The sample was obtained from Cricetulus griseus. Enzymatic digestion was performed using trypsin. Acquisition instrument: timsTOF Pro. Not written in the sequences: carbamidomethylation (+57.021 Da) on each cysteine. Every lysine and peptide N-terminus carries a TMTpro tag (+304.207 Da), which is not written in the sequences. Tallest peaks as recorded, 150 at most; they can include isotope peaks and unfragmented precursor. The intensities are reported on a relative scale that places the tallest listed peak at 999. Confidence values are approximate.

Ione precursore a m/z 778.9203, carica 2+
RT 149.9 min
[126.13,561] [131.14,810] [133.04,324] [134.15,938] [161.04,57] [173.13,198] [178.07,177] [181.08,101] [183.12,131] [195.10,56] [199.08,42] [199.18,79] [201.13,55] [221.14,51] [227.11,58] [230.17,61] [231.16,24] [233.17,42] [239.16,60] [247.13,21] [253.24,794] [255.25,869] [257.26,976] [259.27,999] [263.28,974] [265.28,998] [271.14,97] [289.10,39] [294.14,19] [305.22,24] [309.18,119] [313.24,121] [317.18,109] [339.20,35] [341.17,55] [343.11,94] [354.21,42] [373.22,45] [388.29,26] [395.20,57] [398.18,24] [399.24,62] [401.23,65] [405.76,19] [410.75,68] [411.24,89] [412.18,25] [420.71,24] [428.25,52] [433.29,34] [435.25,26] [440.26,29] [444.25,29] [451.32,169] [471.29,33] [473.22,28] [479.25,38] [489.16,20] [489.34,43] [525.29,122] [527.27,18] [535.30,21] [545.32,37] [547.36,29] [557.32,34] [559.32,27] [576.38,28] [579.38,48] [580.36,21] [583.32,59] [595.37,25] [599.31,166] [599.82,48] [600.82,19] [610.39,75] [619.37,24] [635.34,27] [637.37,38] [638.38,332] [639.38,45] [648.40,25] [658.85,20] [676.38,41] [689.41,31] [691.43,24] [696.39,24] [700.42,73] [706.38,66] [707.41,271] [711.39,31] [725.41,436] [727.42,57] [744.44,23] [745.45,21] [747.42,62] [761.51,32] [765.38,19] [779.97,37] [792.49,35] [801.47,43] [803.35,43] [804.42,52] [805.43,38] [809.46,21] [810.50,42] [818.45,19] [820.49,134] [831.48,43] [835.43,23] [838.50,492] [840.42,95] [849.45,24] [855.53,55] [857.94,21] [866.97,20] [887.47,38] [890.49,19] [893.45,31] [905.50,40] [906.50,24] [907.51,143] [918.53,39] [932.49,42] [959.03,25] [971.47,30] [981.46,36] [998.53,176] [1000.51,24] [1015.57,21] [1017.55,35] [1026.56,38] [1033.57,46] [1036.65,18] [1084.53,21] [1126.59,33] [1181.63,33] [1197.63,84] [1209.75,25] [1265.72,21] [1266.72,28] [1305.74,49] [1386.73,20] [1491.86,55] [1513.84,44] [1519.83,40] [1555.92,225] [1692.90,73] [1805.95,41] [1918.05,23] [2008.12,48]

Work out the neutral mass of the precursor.
From (m/z − 1.00728) × 2 we get 1555.826 Da.

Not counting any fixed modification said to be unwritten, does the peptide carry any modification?
No modifications to list.

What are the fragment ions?
247.13 = y2 +LD, 525.29 = b2 +YG, 638.38 = b3 +I, 725.41 = b4 +S, 838.50 = b5 +L, 998.53 = b6 +C, 1126.59 = b7 +Q, 1197.63 = b8 +A, 707.41 = b4-H2O, 820.49 = b5-H2O, 610.39 = a3, 810.50 = a5, 305.22 = intact tag, 126.13 = reporter, 131.14 = reporter, 134.15 = reporter, 639.38 = b3 isotope

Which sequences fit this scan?
YGISLCQAILD
Conf.: 99%

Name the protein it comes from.
Annexin (Anxa1, G3I5L3), residues 319 to 329.

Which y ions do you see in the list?
y2.